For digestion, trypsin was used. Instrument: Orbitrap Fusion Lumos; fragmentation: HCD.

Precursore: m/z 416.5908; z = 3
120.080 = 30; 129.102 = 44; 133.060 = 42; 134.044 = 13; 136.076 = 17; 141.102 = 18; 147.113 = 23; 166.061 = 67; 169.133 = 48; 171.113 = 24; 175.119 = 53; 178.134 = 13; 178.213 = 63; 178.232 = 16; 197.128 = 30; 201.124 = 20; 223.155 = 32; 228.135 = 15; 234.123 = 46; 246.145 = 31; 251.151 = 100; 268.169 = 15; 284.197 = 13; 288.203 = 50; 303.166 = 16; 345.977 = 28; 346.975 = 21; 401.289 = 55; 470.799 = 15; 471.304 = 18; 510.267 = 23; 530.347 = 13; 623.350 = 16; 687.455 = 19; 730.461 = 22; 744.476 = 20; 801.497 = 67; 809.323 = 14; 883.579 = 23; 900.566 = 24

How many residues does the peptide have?
10 amino acid residues.

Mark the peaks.
175.12 y1
288.20 y2
401.29 y3
730.46 y5
801.50 y6
900.57 y7
251.15 b2
223.16 a2

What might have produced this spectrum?
IHPVASK(gg)LLR
How sure: confident
Alternative assignments: none in contention